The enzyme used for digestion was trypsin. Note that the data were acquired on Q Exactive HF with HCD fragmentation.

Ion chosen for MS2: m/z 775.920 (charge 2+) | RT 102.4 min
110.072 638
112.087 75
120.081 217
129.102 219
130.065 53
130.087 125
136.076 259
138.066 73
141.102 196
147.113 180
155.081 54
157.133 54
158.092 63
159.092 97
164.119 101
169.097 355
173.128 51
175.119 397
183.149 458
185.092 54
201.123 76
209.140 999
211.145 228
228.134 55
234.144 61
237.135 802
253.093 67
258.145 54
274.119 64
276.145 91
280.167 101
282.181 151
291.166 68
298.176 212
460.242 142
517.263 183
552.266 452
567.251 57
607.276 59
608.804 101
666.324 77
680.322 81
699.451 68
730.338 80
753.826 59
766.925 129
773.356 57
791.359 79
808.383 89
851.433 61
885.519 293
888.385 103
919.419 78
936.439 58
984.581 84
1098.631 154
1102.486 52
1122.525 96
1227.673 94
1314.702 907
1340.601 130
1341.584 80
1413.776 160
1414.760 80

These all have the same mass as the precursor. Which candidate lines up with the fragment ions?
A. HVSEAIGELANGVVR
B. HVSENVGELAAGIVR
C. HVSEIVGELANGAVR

B
Ion matches (b and y): 6 for A, 11 for B and 7 for C.

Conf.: 99%
Matched peaks: imm. H (110.072); imm. R-NH3 (112.087); y1-NH3 (158.092); y1 (175.119); a2 (209.140); b2 (237.135); b5 (567.251); b6 (666.324); y7 (699.451); prec-H2O^2+ (766.925); y9 (885.519); y10 (984.581); y11 (1098.631); y12 (1227.673); y13 (1314.702); y14 (1413.776)